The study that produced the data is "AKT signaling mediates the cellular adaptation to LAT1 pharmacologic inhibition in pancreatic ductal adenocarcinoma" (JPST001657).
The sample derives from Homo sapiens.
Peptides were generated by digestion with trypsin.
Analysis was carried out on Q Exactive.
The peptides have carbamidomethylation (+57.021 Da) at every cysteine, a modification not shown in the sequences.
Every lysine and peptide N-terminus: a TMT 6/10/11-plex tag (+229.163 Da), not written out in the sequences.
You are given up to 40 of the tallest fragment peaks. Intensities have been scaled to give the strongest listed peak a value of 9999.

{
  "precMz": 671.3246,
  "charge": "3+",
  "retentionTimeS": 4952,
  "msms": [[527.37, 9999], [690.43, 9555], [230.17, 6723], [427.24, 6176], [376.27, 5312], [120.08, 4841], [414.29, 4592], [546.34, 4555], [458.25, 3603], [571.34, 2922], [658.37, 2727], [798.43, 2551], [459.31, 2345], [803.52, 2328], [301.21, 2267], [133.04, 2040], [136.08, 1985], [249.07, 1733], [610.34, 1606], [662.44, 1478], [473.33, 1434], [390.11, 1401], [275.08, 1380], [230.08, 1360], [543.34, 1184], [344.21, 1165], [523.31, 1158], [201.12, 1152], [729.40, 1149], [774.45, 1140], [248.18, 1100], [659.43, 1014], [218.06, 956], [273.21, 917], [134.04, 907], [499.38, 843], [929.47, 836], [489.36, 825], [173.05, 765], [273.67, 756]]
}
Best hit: NNLSAS(+79.97)MFDLSM(+15.99)K
Chance of being right: 0.98
Close rivals: nothing close
Modified residues: phosphorylation on S6 and oxidation on M12; Monoisotopic mass: 2010.9561 Da; Cleavages seen: 8 of 12; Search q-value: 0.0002; From protein: Rab11 family-interacting protein 5 (RAB11FIP5, Q9BXF6); Position in protein: 171-183; Protein's organism: Homo sapiens; Measured neutral mass: 2010.952 Da
Explained peaks: {"imm. F": 120.08, "whole tag": 230.17, "b1": 344.21, "y1": 376.27, "b2": 458.25, "y2-CH4SO": 459.31, "y2": 523.31, "a3": 543.34, "y3-CH4SO": 546.34, "b3": 571.34, "y3": 610.34, "b4": 658.37, "y4-CH4SO": 659.43, "b5": 729.40, "y5-CH4SO": 774.45, "b6-H3PO4": 798.43, "b7-H3PO4": 929.47}